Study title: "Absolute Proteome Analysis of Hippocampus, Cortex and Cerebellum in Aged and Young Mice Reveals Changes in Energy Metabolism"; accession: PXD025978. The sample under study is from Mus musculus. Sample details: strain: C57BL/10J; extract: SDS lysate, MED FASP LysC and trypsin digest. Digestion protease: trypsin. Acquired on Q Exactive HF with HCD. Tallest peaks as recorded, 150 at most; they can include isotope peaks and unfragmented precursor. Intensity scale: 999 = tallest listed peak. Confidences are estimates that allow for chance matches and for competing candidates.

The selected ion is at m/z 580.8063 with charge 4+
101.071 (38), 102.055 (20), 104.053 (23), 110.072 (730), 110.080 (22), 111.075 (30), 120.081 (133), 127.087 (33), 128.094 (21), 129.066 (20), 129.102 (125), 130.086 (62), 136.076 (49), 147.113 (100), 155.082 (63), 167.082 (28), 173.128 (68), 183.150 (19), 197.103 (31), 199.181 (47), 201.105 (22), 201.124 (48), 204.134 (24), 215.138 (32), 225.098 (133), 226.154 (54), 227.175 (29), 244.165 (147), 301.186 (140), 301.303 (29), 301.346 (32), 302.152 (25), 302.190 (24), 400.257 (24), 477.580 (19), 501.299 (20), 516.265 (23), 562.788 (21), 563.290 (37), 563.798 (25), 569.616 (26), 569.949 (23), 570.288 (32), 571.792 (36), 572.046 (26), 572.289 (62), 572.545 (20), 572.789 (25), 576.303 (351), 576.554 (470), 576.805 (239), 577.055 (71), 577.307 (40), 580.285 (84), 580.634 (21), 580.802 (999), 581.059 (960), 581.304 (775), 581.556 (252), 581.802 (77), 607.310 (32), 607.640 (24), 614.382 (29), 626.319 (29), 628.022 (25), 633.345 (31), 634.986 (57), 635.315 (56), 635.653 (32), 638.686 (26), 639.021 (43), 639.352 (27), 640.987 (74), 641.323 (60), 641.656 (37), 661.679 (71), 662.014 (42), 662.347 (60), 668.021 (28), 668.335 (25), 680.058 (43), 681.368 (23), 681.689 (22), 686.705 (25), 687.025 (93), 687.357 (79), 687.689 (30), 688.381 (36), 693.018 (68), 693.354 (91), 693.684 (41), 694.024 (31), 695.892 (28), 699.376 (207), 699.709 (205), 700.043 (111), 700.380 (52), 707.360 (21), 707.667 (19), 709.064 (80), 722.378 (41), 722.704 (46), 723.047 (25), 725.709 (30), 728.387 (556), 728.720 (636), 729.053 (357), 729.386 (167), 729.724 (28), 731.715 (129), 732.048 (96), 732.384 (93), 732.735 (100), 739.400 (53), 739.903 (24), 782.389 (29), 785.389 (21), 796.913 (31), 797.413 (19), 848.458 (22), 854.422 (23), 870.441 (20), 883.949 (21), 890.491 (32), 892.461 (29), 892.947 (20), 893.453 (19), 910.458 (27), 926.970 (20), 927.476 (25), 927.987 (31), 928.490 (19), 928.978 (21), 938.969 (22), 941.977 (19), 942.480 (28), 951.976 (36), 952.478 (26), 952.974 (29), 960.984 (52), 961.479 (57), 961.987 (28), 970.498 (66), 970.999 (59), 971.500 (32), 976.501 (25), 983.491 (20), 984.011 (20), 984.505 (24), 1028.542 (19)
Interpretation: HSISFRDSSSLGRFEITVGPK
Probability correct: 99%
Alternative assignments: none
Modified residues: none; Elemental formula: C102H162N30O32; Precursor error: -0.5 ppm; Backbone bonds with an ion: 13 of 20; Protein: AP-3 complex subunit mu-2 (Ap3m2, Q8R2R9); Position in protein: 278-298; Stretches of unproven order: H1-S2, S4-F5, S9-R13, F14-E15
Peaks accounted for:
ion	m/z
imm. E	102.055
imm. H	110.072
imm. H iso1	111.075
imm. F	120.081
int(GP-CO)	127.087
y1-H2O	129.102
y1-NH3	130.086
y1	147.113
int(GP)	155.082
int(SI-CO)	173.128
a2	197.103
int(SI)	201.124
int(IT)	215.138
b2	225.098
y2-H2O	226.154
y2	244.165
y3	301.186
y4	400.257
b13(3+)	477.580
y5	501.299
b15(3+)	569.616
b15(3+) iso1	569.949
b15(3+) iso2	570.288
b5	572.289
precursor-H2O(4+)	576.303
precursor-NH3(4+)	576.554
precursor-NH3(4+) iso1	576.805
precursor-NH3(4+) iso2	577.055
precursor-NH3(4+) iso3	577.307
precursor(4+)	580.802
b16(3+)	607.310
b16(3+) iso1	607.640
y6	614.382
b17(3+)	640.987
b17(3+) iso1	641.323
b17(3+) iso2	641.656
y18(3+)	661.679
y18(3+) iso1	662.014
y18(3+) iso2	662.347
b19(3+)	693.018
b19(3+) iso1	693.354
b19(3+) iso2	693.684
b19(3+) iso3	694.024
y13(2+)	695.892
y19(3+)	699.376
y19(3+) iso1	699.709
y19(3+) iso2	700.043
y19(3+) iso3	700.380
b13-NH3(2+)	707.360
b6	728.387
b6 iso1	729.386
y14(2+)	739.400
y14(2+) iso1	739.903
y15(2+)	796.913
y15(2+) iso1	797.413
y8	890.491
b16(2+)	910.458
b17-H2O(2+)	951.976
b17-H2O(2+) iso1	952.478
b17-H2O(2+) iso2	952.974
b17(2+)	960.984
b17(2+) iso1	961.479
b17(2+) iso2	961.987
y18-NH3(2+)	983.491